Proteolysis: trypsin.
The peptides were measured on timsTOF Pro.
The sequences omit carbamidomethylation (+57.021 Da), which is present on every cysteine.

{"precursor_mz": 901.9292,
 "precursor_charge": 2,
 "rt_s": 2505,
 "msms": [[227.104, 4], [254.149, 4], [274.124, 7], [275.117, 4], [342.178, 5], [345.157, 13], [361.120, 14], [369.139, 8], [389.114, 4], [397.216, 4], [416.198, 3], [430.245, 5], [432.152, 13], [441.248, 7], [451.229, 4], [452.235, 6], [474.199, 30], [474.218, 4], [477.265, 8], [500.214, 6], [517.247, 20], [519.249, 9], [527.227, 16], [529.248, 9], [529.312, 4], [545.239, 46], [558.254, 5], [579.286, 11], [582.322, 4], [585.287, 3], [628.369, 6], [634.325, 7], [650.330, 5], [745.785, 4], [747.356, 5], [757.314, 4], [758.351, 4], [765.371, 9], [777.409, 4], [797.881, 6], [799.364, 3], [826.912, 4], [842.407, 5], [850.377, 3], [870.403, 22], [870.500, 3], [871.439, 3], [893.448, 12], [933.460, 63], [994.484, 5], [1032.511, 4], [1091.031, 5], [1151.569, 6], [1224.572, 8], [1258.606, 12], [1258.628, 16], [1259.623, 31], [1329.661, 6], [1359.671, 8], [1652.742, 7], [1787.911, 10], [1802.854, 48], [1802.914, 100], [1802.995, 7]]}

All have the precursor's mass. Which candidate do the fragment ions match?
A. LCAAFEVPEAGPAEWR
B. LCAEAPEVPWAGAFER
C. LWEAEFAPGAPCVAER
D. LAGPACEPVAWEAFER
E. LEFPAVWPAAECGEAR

B, which is LCAEAPEVPWAGAFER.

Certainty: very high
Identified fragments:
b2	274.124
b3	345.157
CAE internal	361.120
CAEA internal	432.152
y3	451.229
b4	474.199
a5	517.247
b5-H2O	527.227
b5	545.239
y5	579.286
y6	650.330
y14++	765.371
a8	842.407
b8	870.403
y8	933.460
y9	1032.511
b11	1224.572
y11	1258.628
y12	1329.661
precursor	1802.854